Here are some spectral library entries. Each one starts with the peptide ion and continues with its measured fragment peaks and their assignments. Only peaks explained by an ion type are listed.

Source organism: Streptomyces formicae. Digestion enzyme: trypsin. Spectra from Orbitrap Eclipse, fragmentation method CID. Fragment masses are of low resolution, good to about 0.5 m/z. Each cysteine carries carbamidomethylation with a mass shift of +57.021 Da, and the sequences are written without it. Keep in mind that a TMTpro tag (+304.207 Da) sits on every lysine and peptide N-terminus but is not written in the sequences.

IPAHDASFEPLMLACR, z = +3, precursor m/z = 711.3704
362.16:9 [b4 2+]
418.31:9 [b1]
419.74:26 [b5 2+]
455.19:23 [b6 2+]
498.81:24 [b7 2+]
519.35:7 [y4]
563.28:23 [b8-H2O 2+]
586.40:15 [b3]
587.33:4 [b3 isotope]
636.85:84 [b9 2+]
676.27:100 [b10-H2O 2+]
685.29:6 [b10 2+]
773.86:4 [y13 2+]
807.40:6 [b12 2+]
860.45:61 [y7]
861.42:20 [y7 isotope]
989.49:31 [y8]
990.54:7 [y8 isotope]
1136.51:16 [y9]
1137.48:6 [y9 isotope]
1223.55:12 [y10]
1224.43:7 [y10 isotope]
1294.65:6 [y11]
1409.67:7 [y12]
Estimated confidence: very strong

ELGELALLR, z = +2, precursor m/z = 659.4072
271.22:10 [y2-NH3]
384.22:9 [y3-NH3]
406.31:9 [a1]
434.32:58 [b1]
472.33:6 [y4]
547.34:27 [b2]
585.43:78 [y5]
604.36:7 [b3]
650.39:40 [parent-H2O 2+]
733.42:100 [b4]
734.40:9 [b4 isotope]
771.47:36 [y7]
846.52:26 [b5]
884.56:83 [y8]
885.57:13 [y8 isotope]
917.51:66 [b6]
918.49:8 [b6 isotope]
1030.61:71 [b7]
1031.63:14 [b7 isotope]
1143.66:54 [b8]
1144.67:13 [b8 isotope]
Estimated confidence: very strong

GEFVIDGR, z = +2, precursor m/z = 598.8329
215.03:3 [y2-NH3]
232.10:33 [y2]
347.10:4 [y3]
589.83:15 [parent-H2O 2+]
638.27:2 [b3]
706.27:4 [y6]
737.41:9 [b4]
818.44:2 [y7-NH3]
850.48:13 [b5]
965.49:100 [b6]
966.45:8 [b6 isotope]
1022.47:3 [b7]
Estimated confidence: very strong

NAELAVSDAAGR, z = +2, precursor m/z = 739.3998
374.23:73 [y4]
419.24:15 [b1]
490.20:12 [b2]
576.35:17 [y6]
619.35:23 [b3]
620.32:10 [b3 isotope]
730.32:71 [parent-H2O 2+]
732.34:9 [b4]
746.32:10 [y8]
803.45:23 [b5]
859.58:10 [y9]
902.51:22 [b6]
988.48:18 [y10]
1059.48:22 [y11]
1104.59:100 [b8]
1105.54:20 [b8 isotope]
1246.60:10 [b10]
1303.58:14 [b11]
Estimated confidence: very strong